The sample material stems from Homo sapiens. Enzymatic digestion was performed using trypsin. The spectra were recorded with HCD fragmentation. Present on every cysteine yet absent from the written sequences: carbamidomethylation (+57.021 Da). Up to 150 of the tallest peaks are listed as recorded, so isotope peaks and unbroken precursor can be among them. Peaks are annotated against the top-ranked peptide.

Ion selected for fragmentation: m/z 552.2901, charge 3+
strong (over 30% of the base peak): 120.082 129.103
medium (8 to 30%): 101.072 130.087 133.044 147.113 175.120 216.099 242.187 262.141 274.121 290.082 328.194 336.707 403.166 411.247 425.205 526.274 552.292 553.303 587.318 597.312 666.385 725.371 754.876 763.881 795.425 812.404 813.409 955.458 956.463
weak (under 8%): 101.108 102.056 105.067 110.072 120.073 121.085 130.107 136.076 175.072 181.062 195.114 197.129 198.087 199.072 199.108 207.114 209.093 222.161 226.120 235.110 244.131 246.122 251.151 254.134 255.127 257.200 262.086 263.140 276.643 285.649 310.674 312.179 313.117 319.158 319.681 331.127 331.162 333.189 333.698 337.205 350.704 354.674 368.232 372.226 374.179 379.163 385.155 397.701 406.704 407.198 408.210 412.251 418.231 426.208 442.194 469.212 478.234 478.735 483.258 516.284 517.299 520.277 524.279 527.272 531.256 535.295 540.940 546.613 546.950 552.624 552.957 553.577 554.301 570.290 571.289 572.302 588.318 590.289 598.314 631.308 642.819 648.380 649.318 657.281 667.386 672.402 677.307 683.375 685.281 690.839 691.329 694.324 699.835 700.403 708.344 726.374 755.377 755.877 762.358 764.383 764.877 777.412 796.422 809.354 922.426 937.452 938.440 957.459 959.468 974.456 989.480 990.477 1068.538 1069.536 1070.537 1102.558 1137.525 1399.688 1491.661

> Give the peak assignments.
| m/z | ion |
|---|---|
| 101.072 | Q immonium |
| 101.108 | a1 |
| 102.056 | E immonium |
| 129.103 | b2++ |
| 130.087 | y1-NH3 |
| 133.044 | C(cam) immonium |
| 136.076 | Y immonium |
| 147.113 | y1 |
| 198.087 | SQ-H2O internal |
| 216.099 | SQ internal |
| 242.187 | LK internal |
| 244.131 | y2-H2O |
| 257.200 | b2 |
| 262.086 | CE-CO internal |
| 262.141 | y2 |
| 274.121 | IC internal |
| 285.649 | b5-NH3++ |
| 290.082 | CE internal |
| 313.117 | DSQ-H2O internal |
| 331.127 | DSQ internal |
| 331.162 | KDS internal |
| 333.698 | y5++ |
| 350.704 | b6++ |
| 372.226 | b3 |
| 385.155 | ICE-H2O internal |
| 403.166 | ICE internal |
| 407.198 | y3-H2O |
| 425.205 | y3 |
| 426.208 | y3 isotope |
| 478.234 | y7++ |
| 478.735 | y7++ isotope |
| 520.277 | LKYD internal |
| 535.295 | y4-H2O |
| 546.613 | parent-NH3+++ |
| 546.950 | parent-NH3+++ isotope |
| 552.292 | parent+++ |
| 552.624 | parent+++ isotope |
| 552.957 | parent+++ 2nd isotope |
| 570.290 | b5-NH3 |
| 571.289 | b5-NH3 isotope |
| 587.318 | b5 |
| 588.318 | b5 isotope |
| 590.289 | y9-NH3++ |
| 648.380 | y5-H2O |
| 666.385 | y5 |
| 667.386 | y5 isotope |
| 683.375 | b6-NH3 |
| 691.329 | y11-NH3++ |
| 699.835 | y11++ |
| 700.403 | b6 |
| 754.876 | b12++ |
| 755.377 | b12++ isotope |
| 755.877 | b12++ 2nd isotope |
| 763.881 | y12++ |
| 764.383 | y12++ isotope |
| 777.412 | y6-H2O |
| 795.425 | y6 |
| 796.422 | y6 isotope |
| 937.452 | y7-H2O |
| 938.440 | y7-NH3 |
| 955.458 | y7 |
| 956.463 | y7 isotope |
| 957.459 | y7 2nd isotope |
| 989.480 | b8 |
| 990.477 | b8 isotope |
| 1068.538 | y8 |
| 1069.536 | y8 isotope |
| 1070.537 | y8 2nd isotope |
| 1102.558 | b9 |

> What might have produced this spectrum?
KKDSQICELKYDK (confidence 99%)

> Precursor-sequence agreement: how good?
The mass error is +5.3 ppm, as the calculated m/z is 552.2871.

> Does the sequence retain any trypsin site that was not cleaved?
Yes, 3; the enzyme did not cut after K1, K2 and K10.

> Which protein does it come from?
Mesencephalic astrocyte-derived neurotrophic factor (MANF, P55145), residues 111 to 123.